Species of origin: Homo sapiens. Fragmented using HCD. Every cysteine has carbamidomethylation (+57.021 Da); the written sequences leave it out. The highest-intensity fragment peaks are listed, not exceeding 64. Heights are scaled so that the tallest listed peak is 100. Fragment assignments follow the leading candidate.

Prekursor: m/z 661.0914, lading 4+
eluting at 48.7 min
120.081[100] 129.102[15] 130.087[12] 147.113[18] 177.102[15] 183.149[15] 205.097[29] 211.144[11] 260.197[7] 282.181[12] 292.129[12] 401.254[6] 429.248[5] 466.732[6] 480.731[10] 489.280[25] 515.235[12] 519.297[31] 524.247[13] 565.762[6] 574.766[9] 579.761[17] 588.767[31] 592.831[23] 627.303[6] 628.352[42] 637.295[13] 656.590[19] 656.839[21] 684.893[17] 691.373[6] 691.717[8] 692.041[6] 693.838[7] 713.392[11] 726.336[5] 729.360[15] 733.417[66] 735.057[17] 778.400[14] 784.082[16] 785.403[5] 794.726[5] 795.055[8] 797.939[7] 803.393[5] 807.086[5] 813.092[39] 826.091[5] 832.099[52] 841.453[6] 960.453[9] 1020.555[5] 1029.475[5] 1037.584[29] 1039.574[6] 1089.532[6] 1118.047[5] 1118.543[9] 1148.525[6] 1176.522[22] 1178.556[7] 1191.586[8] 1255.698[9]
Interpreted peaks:
120.081: immonium F
129.102: y_1-H2O+
130.087: y_1-NH3+
147.113: y_1+
177.102: a_2+
183.149: internal-PL-CO
205.097: b_2+
211.144: internal-PL
260.197: y_2+
282.181: internal-PLA
292.129: b_3+
429.248: internal-PLAF
480.731: b_8++
489.280: y_15+++
515.235: b_9-H2O++
519.297: y_11++
524.247: b_9++
579.761: b_10-H2O++
588.767: b_10++
592.831: y_12++
628.352: y_13++
637.295: b_11++
656.590: precursor-H2O++++
656.839: precursor-NH3++++
684.893: y_14++
691.373: y_20+++
693.838: b_12++
713.392: y_8+
726.336: b_6+
729.360: b_13++
733.417: y_15++
735.057: y_21+++
784.082: y_22+++
794.726: b_23+++
795.055: b_23+++ iso1
797.939: y_16++
813.092: y_23+++
832.099: y_24+++
841.453: y_17++
960.453: b_8+
1020.555: y_11-NH3+
1029.475: b_9-H2O+
1037.584: y_11+
1148.525: a_10+
1176.522: b_10+
1191.586: b_23++
1255.698: y_13+
First choice: FGSFMRPHSEPLAFPARPGGAGNIK 0.99
Modifications: none
Molecular formula: C120H181N35O31S
Precursor error: -0.7 ppm
Intensity explained: 89%
Bond coverage: 16 of 24
Protein match: Heat shock protein beta-7 (HSPB7, Q9UBY9)
Position in protein: 52-76
Protein's organism: Homo sapiens